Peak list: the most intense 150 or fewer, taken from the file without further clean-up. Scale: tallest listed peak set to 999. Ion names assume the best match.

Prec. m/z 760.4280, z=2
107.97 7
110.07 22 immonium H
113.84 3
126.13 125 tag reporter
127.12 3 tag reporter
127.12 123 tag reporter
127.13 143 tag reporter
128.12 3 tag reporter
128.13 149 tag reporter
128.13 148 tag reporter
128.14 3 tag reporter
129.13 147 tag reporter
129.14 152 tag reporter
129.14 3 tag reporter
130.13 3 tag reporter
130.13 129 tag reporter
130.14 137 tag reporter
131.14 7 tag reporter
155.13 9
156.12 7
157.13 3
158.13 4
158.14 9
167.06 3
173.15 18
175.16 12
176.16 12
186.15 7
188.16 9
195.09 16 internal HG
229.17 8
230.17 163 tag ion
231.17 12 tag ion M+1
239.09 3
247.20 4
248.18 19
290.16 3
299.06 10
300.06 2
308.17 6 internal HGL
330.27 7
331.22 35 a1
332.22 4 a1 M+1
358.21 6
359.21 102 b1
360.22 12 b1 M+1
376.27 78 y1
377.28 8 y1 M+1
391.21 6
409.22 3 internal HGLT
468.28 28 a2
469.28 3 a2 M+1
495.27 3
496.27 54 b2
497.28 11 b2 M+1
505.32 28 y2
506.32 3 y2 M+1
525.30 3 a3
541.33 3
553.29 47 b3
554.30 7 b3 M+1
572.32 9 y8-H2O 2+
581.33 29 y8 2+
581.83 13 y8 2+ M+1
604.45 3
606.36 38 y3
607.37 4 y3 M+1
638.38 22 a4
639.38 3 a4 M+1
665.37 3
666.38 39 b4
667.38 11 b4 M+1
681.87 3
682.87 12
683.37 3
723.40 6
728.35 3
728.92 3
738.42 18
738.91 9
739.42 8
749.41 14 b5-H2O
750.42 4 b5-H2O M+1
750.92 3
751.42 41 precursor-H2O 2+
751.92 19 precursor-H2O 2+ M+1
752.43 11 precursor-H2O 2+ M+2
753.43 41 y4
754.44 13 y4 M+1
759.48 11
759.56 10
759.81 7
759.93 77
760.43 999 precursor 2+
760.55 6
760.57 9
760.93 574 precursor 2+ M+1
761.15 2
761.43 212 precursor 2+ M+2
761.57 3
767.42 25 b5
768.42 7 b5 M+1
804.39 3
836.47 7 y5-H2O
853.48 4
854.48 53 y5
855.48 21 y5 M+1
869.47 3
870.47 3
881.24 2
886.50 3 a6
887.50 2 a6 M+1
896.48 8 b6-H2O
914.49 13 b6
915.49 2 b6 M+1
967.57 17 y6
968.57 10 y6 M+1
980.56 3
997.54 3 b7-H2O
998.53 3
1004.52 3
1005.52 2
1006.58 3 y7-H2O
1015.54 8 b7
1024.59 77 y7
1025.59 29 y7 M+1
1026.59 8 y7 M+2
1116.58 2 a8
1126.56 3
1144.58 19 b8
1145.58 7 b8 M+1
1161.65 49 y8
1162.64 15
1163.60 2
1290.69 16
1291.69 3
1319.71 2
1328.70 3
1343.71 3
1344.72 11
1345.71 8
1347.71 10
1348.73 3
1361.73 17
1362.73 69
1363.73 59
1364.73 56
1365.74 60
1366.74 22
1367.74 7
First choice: [+229.1629]-EHGLTFTEK[+229.1629] (prob. 0.99)
Calculated mass: 1518.8448 Da; Precursor error: -2.2 ppm; Intensity explained: 85%; Cleavages seen: 8 of 8; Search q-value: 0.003; Source protein: Voltage-dependent anion-selective channel (D9IG67); Position in protein: 65-73; Measured neutral mass: 1518.841 Da

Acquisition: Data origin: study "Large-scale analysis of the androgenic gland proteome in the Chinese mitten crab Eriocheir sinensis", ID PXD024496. Taxon: Eriocheir sinensis. Sample details: material: androgenic gland. The sample was digested using trypsin. Spectra from Q Exactive HF, fragmentation method HCD.